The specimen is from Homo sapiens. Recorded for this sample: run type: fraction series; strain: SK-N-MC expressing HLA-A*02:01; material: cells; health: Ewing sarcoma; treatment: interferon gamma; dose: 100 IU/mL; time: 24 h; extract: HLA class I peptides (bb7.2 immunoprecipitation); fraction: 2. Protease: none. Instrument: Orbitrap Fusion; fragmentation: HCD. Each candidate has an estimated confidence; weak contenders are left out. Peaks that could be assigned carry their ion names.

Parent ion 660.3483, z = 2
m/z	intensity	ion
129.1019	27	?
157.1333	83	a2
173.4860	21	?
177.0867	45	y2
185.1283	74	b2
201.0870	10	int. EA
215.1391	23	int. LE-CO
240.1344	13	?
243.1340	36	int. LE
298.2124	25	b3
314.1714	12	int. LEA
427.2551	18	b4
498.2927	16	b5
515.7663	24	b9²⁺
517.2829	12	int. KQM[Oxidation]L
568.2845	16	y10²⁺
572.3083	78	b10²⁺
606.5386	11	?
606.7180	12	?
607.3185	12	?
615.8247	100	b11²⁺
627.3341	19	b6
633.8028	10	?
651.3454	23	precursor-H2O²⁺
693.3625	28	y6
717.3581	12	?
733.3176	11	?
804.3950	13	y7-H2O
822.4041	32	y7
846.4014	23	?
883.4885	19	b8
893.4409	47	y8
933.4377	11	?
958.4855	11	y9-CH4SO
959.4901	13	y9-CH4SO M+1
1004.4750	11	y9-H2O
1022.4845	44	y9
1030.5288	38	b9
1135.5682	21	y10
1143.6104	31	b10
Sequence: ALLEAEKQM[Oxidation]LSA, high, 99%
Elemental formula: C56H98N14O20S
Monoisotopic mass: 1318.6803 Da
Precursor mass error: +1.4 ppm
Share of listed intensity explained: 85%
Bonds covered: 9 of 11
Protein's organism: Homo sapiens
Observed mass: 1318.682 Da
Residues whose order the peaks leave open: A1-L2, K7-Q8